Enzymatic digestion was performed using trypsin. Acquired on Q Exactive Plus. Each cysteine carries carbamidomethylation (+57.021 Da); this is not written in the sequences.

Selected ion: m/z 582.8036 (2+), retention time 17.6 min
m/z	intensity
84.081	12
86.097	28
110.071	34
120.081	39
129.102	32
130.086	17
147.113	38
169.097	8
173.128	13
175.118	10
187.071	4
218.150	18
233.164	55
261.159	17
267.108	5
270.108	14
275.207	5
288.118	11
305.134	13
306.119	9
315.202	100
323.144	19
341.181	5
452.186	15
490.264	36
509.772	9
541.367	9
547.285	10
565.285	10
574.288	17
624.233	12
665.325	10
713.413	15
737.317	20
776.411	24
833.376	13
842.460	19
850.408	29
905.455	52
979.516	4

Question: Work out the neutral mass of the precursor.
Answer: The calculation (m/z − 1.00728) × 2 returns 1163.593 Da.

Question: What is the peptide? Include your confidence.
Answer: ANHEGDLLPAK
Match confidence: 0.99
Alternatives: -

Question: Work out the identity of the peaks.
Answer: imm K-17 at 84.08, imm L/I at 86.10, imm H at 110.07, y1-18 at 129.10, y1-17 at 130.09, y1 at 147.11, int PA at 169.10, int EG at 187.07, y2 at 218.15, int HE at 267.11, b3-18 at 305.13, b3-17 at 306.12, y3 at 315.20, b3 at 323.14, b4 at 452.19, y9^2 at 490.26, y5 at 541.37, y10^2 at 547.29, parent-17^2 at 574.29, b6 at 624.23, y7 at 713.41, b7 at 737.32, b8-17 at 833.38, y8 at 842.46, b8 at 850.41, y9 at 979.52

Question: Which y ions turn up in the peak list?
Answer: y1, y2, y3, y5, y7, y8, y9 and y10.

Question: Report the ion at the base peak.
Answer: The peak at m/z 315.202 is the ion y3, which here means the last 3 residues (PAK), charge 1+.